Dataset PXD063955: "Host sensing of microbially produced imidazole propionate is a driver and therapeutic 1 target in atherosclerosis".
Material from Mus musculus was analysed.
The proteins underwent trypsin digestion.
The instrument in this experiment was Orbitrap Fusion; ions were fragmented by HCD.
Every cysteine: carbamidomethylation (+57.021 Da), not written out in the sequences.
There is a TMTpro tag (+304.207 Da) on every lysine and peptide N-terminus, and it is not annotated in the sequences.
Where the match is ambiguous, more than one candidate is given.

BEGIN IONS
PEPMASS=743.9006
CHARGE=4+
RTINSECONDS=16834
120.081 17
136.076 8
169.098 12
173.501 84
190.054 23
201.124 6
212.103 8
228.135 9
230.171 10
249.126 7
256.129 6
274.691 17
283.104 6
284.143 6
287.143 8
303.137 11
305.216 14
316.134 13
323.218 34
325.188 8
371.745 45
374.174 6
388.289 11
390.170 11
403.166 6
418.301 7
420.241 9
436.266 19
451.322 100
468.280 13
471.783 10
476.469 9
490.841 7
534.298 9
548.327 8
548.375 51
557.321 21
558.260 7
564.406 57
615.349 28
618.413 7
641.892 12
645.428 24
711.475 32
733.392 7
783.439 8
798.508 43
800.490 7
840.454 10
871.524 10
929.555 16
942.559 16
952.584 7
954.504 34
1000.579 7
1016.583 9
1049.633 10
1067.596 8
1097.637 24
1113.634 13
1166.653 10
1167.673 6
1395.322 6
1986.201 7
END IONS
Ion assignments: 451.322: y1 | 548.375: y2 | 274.691: y2^2+ | 645.428: y3 | 323.218: y3^2+ | 371.745: y4^2+ | 468.280: b1 | 615.349: b2 | 783.439: b4 | 840.454: b5 | 954.504: b6 | 1067.596: b7 | 1166.653: b8 | 120.081: imm. F | 136.076: imm. Y | 305.216: tag ion
Peptide candidates:
- YFPAGNIVNQGFFEENVPPPK (almost certain, 99%)
PTMs: only the fixed ones | Formula: C128[13C]14H208N28[15N]4O37 | Theoretical neutral mass: 2971.5729 Da | Species: Mus musculus | Observed mass: 2971.573 Da